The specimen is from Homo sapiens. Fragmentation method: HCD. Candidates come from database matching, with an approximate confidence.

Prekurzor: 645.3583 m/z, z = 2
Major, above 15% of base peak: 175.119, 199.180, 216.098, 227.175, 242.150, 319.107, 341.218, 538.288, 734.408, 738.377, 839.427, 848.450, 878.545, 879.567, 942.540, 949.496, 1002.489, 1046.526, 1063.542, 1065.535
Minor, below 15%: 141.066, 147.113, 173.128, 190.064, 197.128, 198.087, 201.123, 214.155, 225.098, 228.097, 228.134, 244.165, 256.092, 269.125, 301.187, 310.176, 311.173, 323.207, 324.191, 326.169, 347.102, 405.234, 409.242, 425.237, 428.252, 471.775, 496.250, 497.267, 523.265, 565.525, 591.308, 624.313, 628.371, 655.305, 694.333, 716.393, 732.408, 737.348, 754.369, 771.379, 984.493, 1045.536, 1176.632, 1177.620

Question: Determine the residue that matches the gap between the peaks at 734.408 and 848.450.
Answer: They sit 114.042 apart, and that matches asparagine (N) (residue mass 114.043).

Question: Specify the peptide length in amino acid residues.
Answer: Length: 11 residues.

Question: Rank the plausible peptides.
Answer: IINTNPVEVYK, high

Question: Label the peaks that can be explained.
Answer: 1063.542 = y9 | 199.180 = a2 | 734.408 = y6 | 949.496 = y8 | 227.175 = b2 | 848.450 = y7 | 341.218 = b3 | 216.098 = int NT | 538.288 = y4 | 147.113 = y1 | 310.176 = y2 | 326.169 = int PVE | 1045.536 = y9-H2O | 197.128 = int PV | 425.237 = b4-NH3 | 324.191 = b3-NH3 | 409.242 = y3 | 228.134 = int IN | 523.265 = y9-H2O 2+ | 1176.632 = y10 | 716.393 = y6-H2O | 323.207 = b3-H2O | 311.173 = int NPV | 198.087 = int NT-H2O

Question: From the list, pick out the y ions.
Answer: y1, y2, y3, y4, y6, y7, y8, y9 and y10.

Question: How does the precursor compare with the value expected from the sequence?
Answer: The theoretical value, m/z 645.3586, yields a relative error of -0.5 ppm.

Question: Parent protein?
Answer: Ras GTPase-activating-like protein IQGAP2 (IQGAP2, Q13576), residues 999 to 1009.

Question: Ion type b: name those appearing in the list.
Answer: b2 and b3.